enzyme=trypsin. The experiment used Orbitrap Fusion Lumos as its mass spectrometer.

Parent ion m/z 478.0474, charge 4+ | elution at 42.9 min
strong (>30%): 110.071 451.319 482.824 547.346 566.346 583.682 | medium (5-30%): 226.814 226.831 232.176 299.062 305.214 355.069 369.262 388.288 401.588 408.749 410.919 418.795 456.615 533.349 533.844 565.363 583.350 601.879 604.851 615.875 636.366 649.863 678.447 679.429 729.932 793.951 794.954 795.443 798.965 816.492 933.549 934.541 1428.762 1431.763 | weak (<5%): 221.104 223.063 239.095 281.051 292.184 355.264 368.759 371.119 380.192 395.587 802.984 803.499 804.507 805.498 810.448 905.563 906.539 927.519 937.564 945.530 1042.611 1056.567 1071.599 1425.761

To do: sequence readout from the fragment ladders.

A neutral mass of 1908.160 Da follows from the precursor at m/z 478.0474 with charge 4+.

From a start of water plus a proton (19.018), the y ions read from the C-terminal end:
y1 451.319: +432.301 = K(+304.21)
y2 566.346: +115.027 = perhaps D
y3 679.429: +113.083 = L/I
y4 816.492: +137.063 = H
y5 945.530: +129.038 = E
Gap from the last y ion to MH+: 963.64 = an unresolved gap

These steps get as far as (963.64 Da)EHL(115.027 Da)K[+304.2071], leaving the gaps open. L stands for leucine or isoleucine, which have the same mass.

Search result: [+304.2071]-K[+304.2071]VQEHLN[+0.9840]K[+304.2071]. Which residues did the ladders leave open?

963.64 = [+304.2071]-K[+304.2071]VQ (calculated 963.636)
115.027 = N[+0.9840] (calculated 115.027)
The whole peptide comes to 1908.161 Da, against 1908.160 measured.

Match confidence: near certain
Identified fragments: y1 451.319 | y2 566.346 | y3 679.429 | y4 816.492 | y4²⁺ 408.749 | y5 945.530 | b1²⁺ 369.262 | b2²⁺ 418.795 | b3²⁺ 482.824 | b4²⁺ 547.346 | b5²⁺ 615.875 | b5³⁺ 410.919 | b7²⁺ 729.932 | y5-H2O 927.519 | y6-NH3 1056.567 | int. EHL 380.192 | imm H 110.071 | tag ion 305.214